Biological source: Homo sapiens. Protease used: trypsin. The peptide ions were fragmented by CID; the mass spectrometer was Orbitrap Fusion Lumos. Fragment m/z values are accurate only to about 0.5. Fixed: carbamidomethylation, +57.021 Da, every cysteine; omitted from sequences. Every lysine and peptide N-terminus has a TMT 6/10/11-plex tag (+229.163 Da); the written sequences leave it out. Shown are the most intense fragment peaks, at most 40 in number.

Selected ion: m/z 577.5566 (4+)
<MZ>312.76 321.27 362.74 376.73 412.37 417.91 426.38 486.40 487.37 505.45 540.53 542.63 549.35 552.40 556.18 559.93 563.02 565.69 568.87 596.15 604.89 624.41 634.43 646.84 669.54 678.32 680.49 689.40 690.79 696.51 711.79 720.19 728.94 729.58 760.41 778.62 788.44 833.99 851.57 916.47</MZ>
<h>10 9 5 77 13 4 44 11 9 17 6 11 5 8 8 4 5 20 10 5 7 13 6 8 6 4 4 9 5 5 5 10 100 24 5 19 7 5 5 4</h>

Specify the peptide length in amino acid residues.
Number of residues: 18.

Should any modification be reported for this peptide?
Nope.

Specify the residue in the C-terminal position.
R, arginine.

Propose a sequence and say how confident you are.
TGVHQVPTENVQVHFTER (99%)

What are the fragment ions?
552.40 y4 | 689.40 y5 | 788.44 y6 | 916.47 y7 | 565.69 y9++ | 680.49 y11++ | 728.94 y12++ | 486.40 y12+++ | 778.62 y13++ | 624.41 b4 | 312.76 b4++ | 376.73 b5++ | 851.57 b6 | 426.38 b6++ | 646.84 b10++ | 696.51 b11++ | 760.41 b12++

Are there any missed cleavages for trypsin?
There are none.

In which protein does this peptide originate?
Calcyclin-binding protein (CACYBP, Q9HB71), residues 94 to 111.